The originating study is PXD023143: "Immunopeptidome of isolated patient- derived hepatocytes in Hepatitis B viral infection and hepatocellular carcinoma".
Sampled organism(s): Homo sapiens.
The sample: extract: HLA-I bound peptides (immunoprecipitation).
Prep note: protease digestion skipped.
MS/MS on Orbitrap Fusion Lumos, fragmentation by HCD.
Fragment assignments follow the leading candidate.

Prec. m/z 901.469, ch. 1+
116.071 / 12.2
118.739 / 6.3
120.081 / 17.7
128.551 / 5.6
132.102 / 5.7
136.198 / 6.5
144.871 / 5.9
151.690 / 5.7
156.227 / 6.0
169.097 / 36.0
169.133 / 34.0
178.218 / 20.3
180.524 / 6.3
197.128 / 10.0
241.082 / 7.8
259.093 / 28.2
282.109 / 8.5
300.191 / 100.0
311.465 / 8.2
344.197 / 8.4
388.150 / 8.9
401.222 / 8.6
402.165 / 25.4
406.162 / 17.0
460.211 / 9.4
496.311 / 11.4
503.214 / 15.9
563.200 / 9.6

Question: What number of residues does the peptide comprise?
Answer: Number of residues: 8.

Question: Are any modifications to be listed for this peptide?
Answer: No reportable modification.

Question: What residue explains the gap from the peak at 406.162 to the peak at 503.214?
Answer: The distance between the peaks is 97.052, which fits the residue mass of proline (P), 97.053.

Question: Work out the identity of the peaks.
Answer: y1 at 132.102, y3 at 300.191, y5 at 496.311, b2 at 259.093, b3 at 406.162, b4 at 503.214, int. PA at 169.097, int. PV-CO at 169.133, int. PV at 197.128, int. FPV at 344.197, immonium F at 120.081

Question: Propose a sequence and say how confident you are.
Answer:
1. EEFPVPAL: 0.99